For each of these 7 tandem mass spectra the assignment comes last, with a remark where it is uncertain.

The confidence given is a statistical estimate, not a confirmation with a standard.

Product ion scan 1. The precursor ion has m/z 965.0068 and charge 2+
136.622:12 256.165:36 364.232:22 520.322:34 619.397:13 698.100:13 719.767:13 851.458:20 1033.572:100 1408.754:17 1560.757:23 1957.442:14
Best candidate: GVVISNGPGDPKVC[Carbamidomethyl]TSTIK
ID confidence: tentative
Neutral mass: 1927.999 Da
Fragment annotation: 256.165 = b(3); 1033.572 = y(9); 1560.757 = y(15)

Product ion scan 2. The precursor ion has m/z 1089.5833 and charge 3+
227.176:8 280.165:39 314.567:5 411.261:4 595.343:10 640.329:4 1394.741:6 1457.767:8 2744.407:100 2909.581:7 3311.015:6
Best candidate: LLPSIPDGAIDNFLIVMPGRVETLATQEEK
ID confidence: tentative
Neutral mass: 3265.728 Da
Fragment annotation: 227.176 = b(2); 411.261 = b(4); 1457.767 = y(13)

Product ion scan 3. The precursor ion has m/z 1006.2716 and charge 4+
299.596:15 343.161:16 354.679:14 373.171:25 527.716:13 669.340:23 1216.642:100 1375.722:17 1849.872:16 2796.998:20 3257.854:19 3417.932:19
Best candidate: MLVDNLGDVTITNDGATILKEIDVQHPAAK[Acetyl]MMVEVAK
ID confidence: tentative
Could also be: MLVDNLGDVTITNDGATILKEIDVQHPAAKMMVEVAK[Acetyl] [doubtful]
Neutral mass: 4021.057 Da
Fragment annotation, assuming the first: 343.161 = int. DNL; 373.171 = int. GDVT; 669.340 = b(6)-NH3; 1216.642 = y(11); 1375.722 = y(25)^2

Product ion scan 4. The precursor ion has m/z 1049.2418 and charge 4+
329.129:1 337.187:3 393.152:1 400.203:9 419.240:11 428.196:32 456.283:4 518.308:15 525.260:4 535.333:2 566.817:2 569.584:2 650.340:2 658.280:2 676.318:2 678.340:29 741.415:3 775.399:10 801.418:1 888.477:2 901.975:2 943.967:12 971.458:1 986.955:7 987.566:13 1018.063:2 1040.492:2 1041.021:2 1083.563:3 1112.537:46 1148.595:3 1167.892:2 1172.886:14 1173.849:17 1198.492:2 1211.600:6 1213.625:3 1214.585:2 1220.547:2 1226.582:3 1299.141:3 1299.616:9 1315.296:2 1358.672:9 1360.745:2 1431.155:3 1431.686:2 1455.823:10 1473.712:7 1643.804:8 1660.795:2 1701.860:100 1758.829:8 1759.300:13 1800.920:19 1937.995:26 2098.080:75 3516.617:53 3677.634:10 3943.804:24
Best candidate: LHPAVC[Carbamidomethyl]PPYNADFDGDEMNLHVPQSEEARAEATLLMR
ID confidence: fairly confident
Theoretical neutral mass: 4192.9405 Da
Precursor mass error: -0.6 ppm
Protein's organism: Nitrososphaera viennensis
Neutral mass: 4192.938 Da
Stretches of unproven order: L1-H2, P3-A4, P8-D14, G15-E17, M18-L20, P23-R37
Fragment annotation: 419.240 = b(4); 428.196 = int. PAVC[Carbamidomethyl]; 518.308 = b(5); 658.280 = int. PPYNAD; 678.340 = b(6); 775.399 = b(7); 1148.595 = y(20)^2; 1172.886 = y(31)^3; 1299.141 = y(23)^2; 1315.296 = y(35)^3; 1701.860 = y(15); 1758.829 = y(31)^2; 1800.920 = y(16); 1937.995 = y(17); 3516.617 = y(31); 3943.804 = y(35)

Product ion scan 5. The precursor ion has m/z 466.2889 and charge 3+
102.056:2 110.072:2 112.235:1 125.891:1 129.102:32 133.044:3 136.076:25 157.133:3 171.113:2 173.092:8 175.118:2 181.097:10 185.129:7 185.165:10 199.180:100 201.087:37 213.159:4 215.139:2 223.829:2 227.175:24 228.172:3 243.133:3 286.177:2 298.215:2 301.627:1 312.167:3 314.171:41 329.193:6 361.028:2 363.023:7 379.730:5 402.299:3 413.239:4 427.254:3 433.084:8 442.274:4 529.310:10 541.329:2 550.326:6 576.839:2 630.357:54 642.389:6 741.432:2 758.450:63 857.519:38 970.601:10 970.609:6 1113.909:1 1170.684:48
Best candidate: LIAEIVKTSLGPR
ID confidence: confident
Theoretical neutral mass: 1395.8449 Da
Precursor mass error: -0.1 ppm
Protein's organism: Nitrososphaera viennensis
Neutral mass: 1395.845 Da
Stretches of unproven order: G11-P12
Fragment annotation: 102.056 = imm E; 157.133 = int. IA-CO; 171.113 = int. LG; 173.092 = int. AE-CO; 175.118 = y(1); 185.129 = int. IA; 185.165 = int. IV-CO; 199.180 = a(2); 201.087 = int. AE; 213.159 = int. IV; 215.139 = int. EI-CO; 227.175 = b(2); 228.172 = int. VK; 243.133 = int. EI; 298.215 = b(3); 312.167 = y(3)-NH3; 314.171 = int. IAE; 329.193 = y(3); 379.730 = y(7)^2; 413.239 = int. AEIV; 427.254 = b(4); 442.274 = y(4); 529.310 = y(5); 541.329 = y(10)-H2O^2; 550.326 = y(10)^2; 576.839 = y(11)-H2O^2; 630.357 = y(6); 642.389 = y(12)^2; 741.432 = y(7)-NH3; 758.450 = y(7); 857.519 = y(8); 970.601 = y(9); 1170.684 = y(11)

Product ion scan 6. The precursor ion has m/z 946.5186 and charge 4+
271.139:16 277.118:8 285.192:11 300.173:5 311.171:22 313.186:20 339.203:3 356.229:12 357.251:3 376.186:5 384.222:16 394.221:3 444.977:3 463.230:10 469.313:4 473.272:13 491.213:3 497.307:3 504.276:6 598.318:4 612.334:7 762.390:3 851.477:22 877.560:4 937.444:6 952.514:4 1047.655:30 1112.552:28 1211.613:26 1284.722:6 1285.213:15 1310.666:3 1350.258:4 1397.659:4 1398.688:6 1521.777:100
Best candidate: LAGAALDVFEVEPPTNKLLLGLPNVVC[Carbamidomethyl]TPHIGAQTK
ID confidence: fairly confident
Theoretical neutral mass: 3782.0441 Da
Precursor mass error: +0.3 ppm
Protein's organism: Nitrososphaera viennensis
Neutral mass: 3782.045 Da
Stretches of unproven order: L1-A4, V8-E12, P13-L22, P23-N24, P29-I31, G32-K36
Fragment annotation: 271.139 = int. AGAA; 277.118 = int. FE; 285.192 = a(4); 311.171 = int. PNV; 313.186 = b(4); 356.229 = a(5); 376.186 = int. VFE; 384.222 = b(5); 469.313 = a(6); 491.213 = int. DVFE; 497.307 = b(6); 504.276 = y(5); 612.334 = b(7); 851.477 = y(8); 952.514 = y(9); 1112.552 = y(10); 1211.613 = y(11); 1284.722 = y(24)^2; 1285.213 = y(24)^2 iso1; 1310.666 = y(12); 1521.777 = y(14)

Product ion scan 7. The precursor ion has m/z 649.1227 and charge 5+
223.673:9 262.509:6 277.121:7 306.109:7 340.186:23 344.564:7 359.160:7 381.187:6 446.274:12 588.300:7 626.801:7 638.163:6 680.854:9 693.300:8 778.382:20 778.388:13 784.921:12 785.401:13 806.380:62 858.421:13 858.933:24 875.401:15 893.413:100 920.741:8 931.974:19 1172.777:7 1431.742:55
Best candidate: SNYRDGLSPLEFFFHAMGGREGLVDTAVR
ID confidence: fairly confident
Theoretical neutral mass: 3240.5775 Da
Precursor mass error: -0.1 ppm
Protein's organism: Nitrososphaera viennensis
Neutral mass: 3240.577 Da
Stretches of unproven order: S1-G6, P9-F12, F13-H15, M17-D25, T26-R29
Fragment annotation: 277.121 = int. EF; 340.186 = int. PLE; 446.274 = y(4); 680.854 = y(13)^2; 693.300 = b(6); 778.388 = a(7); 806.380 = b(7); 875.401 = b(8)-H2O; 893.413 = b(8); 931.974 = y(17)^2; 1431.742 = y(14)

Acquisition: Species sampled: Nitrososphaera viennensis EN76. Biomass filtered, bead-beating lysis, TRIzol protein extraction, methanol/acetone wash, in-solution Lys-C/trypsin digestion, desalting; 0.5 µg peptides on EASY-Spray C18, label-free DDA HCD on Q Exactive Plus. Digestion of the proteins employed trypsin. Analysis was carried out on Q Exactive Plus. Multiply charged fragments may be listed at their singly charged m/z, since the data were charge-deconvoluted.